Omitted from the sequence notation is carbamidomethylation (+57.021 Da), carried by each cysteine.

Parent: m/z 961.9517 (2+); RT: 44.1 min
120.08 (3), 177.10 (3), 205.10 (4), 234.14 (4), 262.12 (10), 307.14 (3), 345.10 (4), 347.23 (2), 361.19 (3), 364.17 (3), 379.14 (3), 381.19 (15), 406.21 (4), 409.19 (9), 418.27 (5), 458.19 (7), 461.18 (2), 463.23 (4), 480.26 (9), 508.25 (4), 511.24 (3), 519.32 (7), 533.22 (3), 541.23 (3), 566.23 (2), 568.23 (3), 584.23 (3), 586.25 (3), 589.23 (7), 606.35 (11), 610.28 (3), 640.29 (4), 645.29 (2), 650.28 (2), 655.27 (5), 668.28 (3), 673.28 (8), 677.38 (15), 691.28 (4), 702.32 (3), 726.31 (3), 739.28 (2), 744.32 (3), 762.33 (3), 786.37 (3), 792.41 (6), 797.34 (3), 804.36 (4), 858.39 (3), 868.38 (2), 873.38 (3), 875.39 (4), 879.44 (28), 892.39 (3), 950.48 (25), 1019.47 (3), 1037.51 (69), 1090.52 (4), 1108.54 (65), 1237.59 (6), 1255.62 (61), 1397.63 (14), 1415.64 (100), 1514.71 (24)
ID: GFGFVCFASASDASTAISK
Certainty: 99%
Not ruled out: none close
Mods: only the fixed ones | Intensity explained: 79% | Bonds covered: 16 of 18 | Residues whose order the peaks leave open: G1-F2, S18-K19
Peak annotations: immonium F 120.08; a2 177.10; b2 205.10; y2 234.14; b3 262.12; y3 347.23; int. CFA 379.14; a4 381.19; b4 409.19; y4 418.27; a5 480.26; b5 508.25; y5 519.32; y6 606.35; b6-H2O 650.28; b6 668.28; y7 677.38; y8 792.41; b7-H2O 797.34; b8-H2O 868.38; y9 879.44; y10 950.48; y11 1037.51; y12 1108.54; y13 1255.62; y14-H2O 1397.63; y14 1415.64; y15 1514.71

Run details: Species sampled: Polytomella sp. SAG 198.80. The sample: strain: SAG 198.80; material: cells; medium: HBP medium with butyrate (1 gC/L); time: exponential growth phase. Enzymatic digestion was performed using trypsin. What were the spectra measured on? Q Exactive HF.